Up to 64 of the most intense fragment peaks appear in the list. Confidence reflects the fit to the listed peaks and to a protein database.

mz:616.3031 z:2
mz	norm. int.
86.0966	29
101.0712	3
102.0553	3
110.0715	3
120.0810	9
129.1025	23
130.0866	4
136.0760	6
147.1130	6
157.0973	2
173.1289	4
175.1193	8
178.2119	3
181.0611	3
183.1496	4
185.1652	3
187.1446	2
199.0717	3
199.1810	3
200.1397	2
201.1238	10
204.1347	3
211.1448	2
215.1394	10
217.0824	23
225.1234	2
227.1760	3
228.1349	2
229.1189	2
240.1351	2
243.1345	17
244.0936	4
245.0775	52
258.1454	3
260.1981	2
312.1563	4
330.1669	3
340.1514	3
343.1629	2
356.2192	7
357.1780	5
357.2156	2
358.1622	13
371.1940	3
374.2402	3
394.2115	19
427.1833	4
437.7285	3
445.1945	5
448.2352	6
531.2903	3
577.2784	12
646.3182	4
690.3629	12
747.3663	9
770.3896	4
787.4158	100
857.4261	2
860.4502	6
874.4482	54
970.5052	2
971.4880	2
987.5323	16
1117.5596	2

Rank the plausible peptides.
DELSPLEC[Carbamidomethyl]LR (confidence 0.99)

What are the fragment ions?
787.42: y6, 874.45: y7, 245.08: b2, 86.10: L/I immonium, 217.08: a2, 394.21: y6²⁺, 243.13: EL internal, 987.53: y8, 358.16: b3, 690.36: y5, 577.28: y4, 215.14: EL-CO internal, 201.12: LS internal, 175.12: y1, 448.24: y3, 445.19: b4, 770.39: y6-NH3, 183.15: PL-CO internal, 173.13: LS-CO internal, 427.18: b4-H2O, 102.06: E immonium, 437.73: y7²⁺, 340.15: b3-H2O, 330.17: a3, 857.43: y7-NH3, 211.14: PL internal, 225.12: EL-H2O internal, 970.51: y8-NH3

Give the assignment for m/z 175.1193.
m/z 175.1193 represents y1, namely the last residue (R), charge 1+.